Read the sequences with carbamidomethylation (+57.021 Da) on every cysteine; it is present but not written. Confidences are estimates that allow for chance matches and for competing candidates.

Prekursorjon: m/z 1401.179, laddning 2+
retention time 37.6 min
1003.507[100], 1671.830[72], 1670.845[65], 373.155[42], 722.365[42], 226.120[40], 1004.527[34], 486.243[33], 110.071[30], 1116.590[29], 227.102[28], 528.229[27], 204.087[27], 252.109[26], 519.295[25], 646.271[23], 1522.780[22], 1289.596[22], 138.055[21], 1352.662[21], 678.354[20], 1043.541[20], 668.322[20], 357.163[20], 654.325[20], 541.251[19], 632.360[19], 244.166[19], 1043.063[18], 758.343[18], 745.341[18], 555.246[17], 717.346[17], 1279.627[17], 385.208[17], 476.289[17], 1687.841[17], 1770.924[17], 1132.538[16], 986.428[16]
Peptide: WVTPQM[+15.9949]LCVPVNEDIPEVSDMVVK
Posterior probability: 60%
Annotated peaks:
373.155  int(PQM[+15.9949])
476.289  y4
528.229  int(PEVSD)
646.271  int(PQM[+15.9949]LC)
668.322  int(PVNEDI)
678.354  y6
1003.507  y9
1116.590  y10
1670.845  y15

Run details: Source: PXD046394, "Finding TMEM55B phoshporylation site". The origin of the sample is Homo sapiens. Sample details: strain: U2OS; material: cells; genotype: TMEM55B wild type-GFP expression (adenovirus); treatment: sodium arsenite; dose: 300 µM; time: 2 h; extract: GFP pull-down, gel band, chymotrypsin digest. For these measurements the instrument was Orbitrap Fusion Lumos and fragmentation was done by HCD.